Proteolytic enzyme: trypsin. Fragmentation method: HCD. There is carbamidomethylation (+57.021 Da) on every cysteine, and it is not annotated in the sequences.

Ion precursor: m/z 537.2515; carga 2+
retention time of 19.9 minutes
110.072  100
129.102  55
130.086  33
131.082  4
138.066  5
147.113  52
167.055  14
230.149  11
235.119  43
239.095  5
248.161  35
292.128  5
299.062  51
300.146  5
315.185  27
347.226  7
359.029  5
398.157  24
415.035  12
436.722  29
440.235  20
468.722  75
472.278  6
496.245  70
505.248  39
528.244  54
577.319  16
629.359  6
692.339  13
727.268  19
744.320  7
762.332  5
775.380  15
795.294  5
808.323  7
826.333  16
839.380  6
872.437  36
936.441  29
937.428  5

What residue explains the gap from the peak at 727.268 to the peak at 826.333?
A residue mass of 99.068, that of valine (V), matches the observed gap of 99.065.

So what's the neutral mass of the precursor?
Take the m/z, subtract 1.00728, multiply what remains by 2, and you get 1072.488 Da.

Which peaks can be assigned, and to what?
147.113: y1 +K
248.161: y2 +T
347.226: y3 +V
577.319: y5 +TE
692.339: y6 +D
839.380: y7 +M(+15.99)
936.441: y8 +P
468.722: y8^2+
235.119: b2 +HP
727.268: b6
826.333: b7 +V
129.102: y1-H2O
130.086: y1-NH3
230.149: y2-H2O
775.380: y7-CH4SO
872.437: y8-CH4SO
436.722: y8-CH4SO^2+
808.323: b7-H2O
505.248: precursor-CH4SO^2+
528.244: precursor-H2O^2+
110.072: immonium H

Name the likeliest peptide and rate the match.
HPM(+15.99)DTEVTK [0.99]